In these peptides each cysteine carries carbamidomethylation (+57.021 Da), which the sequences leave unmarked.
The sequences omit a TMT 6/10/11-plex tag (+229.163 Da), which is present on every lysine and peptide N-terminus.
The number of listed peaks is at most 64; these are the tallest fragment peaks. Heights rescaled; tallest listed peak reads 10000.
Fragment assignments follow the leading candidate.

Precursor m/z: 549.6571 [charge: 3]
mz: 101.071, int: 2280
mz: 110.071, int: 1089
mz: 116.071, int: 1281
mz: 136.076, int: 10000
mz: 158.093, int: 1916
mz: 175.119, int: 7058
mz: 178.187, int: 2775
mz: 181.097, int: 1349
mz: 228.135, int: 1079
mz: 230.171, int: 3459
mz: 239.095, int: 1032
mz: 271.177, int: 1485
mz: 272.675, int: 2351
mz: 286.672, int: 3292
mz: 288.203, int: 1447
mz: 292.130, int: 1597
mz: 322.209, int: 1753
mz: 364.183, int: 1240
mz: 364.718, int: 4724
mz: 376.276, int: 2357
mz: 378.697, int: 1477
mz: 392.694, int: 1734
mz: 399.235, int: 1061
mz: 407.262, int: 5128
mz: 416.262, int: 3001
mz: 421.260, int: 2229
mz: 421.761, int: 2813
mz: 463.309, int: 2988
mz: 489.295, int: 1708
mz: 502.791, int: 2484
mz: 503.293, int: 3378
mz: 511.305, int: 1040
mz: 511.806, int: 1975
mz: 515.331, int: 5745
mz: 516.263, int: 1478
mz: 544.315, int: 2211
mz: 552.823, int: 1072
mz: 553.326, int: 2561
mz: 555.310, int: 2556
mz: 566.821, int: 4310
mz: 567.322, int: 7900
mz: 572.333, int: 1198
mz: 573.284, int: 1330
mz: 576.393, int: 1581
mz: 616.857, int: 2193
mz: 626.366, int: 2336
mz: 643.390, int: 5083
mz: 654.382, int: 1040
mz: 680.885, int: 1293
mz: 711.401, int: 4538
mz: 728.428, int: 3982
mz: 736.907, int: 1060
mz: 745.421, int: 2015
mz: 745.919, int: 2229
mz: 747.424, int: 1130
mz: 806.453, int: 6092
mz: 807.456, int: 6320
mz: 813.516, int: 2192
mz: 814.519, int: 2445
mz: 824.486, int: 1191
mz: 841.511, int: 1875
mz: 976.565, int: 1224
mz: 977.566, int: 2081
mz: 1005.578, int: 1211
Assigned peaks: 175.119 [y1 +R] | 288.203 [y2 +L] | 416.262 [y3 +Q] | 515.331 [y4 +V] | 643.390 [y5 +Q] | 806.453 [y6 +Y] | 976.565 [y8 +GI] | 572.333 [b3 +RGE] | 286.672 [b3(2+)] | 728.428 [b5 +VG] | 364.718 [b5(2+)] | 841.511 [b6 +I] | 421.260 [b6(2+)] | 502.791 [b7(2+) +Y] | 566.821 [b8(2+) +Q] | 158.093 [y1-NH3] | 271.177 [y2-NH3] | 399.235 [y3-NH3] | 626.366 [y5-NH3] | 555.310 [b3-NH3] | 654.382 [b4-NH3] | 711.401 [b5-NH3] | 824.486 [b6-NH3] | 813.516 [a6] | 228.135 [internal QV] | 292.130 [internal YQ] | 101.071 [imm. Q] | 136.076 [imm. Y] | 230.171 [tag ion] | 807.456 [y6+i]
Suggested sequence: RGEVGIYQVQLR 0.99
Mods: only the fixed ones
Calculated monoisotopic mass: 1645.9467 Da
Share of listed intensity explained: 58%
Backbone bonds with an ion: 9 of 11
Taxon: Homo sapiens
Neutral mass: 1645.949 Da

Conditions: The specimen is from Homo sapiens. Peptides were generated by digestion with trypsin. For these measurements the instrument was Q Exactive and fragmentation was done by HCD.